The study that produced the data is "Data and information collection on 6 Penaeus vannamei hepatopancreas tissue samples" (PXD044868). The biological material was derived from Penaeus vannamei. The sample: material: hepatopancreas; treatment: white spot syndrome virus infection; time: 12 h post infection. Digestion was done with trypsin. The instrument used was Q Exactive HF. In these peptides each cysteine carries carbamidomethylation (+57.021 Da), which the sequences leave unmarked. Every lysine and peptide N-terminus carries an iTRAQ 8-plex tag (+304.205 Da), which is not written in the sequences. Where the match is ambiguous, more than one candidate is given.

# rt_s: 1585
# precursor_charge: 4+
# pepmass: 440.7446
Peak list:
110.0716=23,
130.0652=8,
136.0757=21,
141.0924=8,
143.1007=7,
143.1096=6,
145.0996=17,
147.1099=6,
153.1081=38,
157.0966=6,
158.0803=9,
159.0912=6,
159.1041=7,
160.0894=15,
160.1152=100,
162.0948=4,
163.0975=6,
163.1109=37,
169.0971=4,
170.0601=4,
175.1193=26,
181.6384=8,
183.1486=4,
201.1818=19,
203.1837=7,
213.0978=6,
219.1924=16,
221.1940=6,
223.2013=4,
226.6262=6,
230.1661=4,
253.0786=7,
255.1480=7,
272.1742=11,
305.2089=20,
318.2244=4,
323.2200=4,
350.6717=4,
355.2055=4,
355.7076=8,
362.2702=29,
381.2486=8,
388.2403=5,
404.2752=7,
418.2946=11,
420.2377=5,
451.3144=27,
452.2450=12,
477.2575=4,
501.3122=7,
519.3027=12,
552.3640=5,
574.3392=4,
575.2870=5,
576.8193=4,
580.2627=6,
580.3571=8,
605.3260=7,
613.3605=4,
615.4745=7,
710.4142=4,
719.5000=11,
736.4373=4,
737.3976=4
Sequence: M[+15.9949]VGDFEGKPR
Est. probability: 0.90
Modified residues: oxidation on M1
Molecular formula: C63[13C]14H126N20[15N]2O22S
Precursor mass error: -3.1 ppm
Explained intensity: 15%
Cleavages seen: 7 of 9
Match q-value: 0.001
Precursor neutral mass: 1758.949 Da
Stretches of unproven order: F5-E6, G7-K8
Marked peaks: 175.1193 is y1; 272.1742 is y2; 381.2486 is y4^2+; 519.3027 is y6^2+; 576.8193 is y7^2+; 605.3260 is y8^2+; 452.2450 is b1; 255.1480 is y2-NH3; 305.2089 is tag ion